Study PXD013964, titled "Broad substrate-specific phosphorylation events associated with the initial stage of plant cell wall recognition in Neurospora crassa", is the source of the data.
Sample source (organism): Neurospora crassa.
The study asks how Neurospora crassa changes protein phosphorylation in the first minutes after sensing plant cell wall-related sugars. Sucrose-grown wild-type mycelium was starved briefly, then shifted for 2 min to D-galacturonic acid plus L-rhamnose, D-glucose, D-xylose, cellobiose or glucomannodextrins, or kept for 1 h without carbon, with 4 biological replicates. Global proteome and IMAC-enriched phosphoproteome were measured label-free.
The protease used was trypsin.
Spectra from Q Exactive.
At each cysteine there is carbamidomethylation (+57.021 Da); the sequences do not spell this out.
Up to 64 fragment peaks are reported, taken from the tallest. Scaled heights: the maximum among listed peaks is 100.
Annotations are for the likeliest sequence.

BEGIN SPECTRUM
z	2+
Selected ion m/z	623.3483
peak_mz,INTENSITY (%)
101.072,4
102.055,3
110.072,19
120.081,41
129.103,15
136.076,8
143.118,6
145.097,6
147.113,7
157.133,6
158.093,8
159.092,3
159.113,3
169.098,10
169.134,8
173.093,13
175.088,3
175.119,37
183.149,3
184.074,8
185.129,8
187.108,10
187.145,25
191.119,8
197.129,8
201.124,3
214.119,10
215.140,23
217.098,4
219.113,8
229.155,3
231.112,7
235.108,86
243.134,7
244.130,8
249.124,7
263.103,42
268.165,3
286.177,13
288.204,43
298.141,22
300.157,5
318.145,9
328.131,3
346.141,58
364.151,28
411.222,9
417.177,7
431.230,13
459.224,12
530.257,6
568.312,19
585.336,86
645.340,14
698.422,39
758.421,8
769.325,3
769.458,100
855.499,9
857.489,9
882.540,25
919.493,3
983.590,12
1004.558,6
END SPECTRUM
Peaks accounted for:
- 769.46: y7
- 235.11: a2
- 585.34: y5
- 346.14: b3-H2O
- 288.20: y2
- 263.10: b2
- 120.08: imm. F
- 698.42: y6
- 175.12: y1
- 364.15: b3
- 882.54: y8
- 187.15: int TI-CO
- 215.14: int TI
- 298.14: int PAE
- 568.31: y5-NH3
- 286.18: int TIA
- 983.59: y9
- 459.22: b4-H2O
- 169.10: int PA
- 411.22: int LPAE
- 197.13: int TI-H2O
- 158.09: y1-NH3
- 185.13: int IA
- 243.13: int EI
- 231.11: int FT-H2O
- 249.12: int FT
- 157.13: int IA-CO
- 530.26: b5-H2O
- 102.06: imm. E
- 268.17: int TIA-H2O
Call: DFTIALPAEIR
How sure: 99%
Modifications: none | Elemental formula: C57H92N14O17 | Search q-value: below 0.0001 | Protein: Ubiquitin carboxyl-terminal hydrolase (NCU03704, Q1K7Z3) | Protein positions: 128-138 | Species: Neurospora crassa | Order taken from the database: D1-F2, P7-E9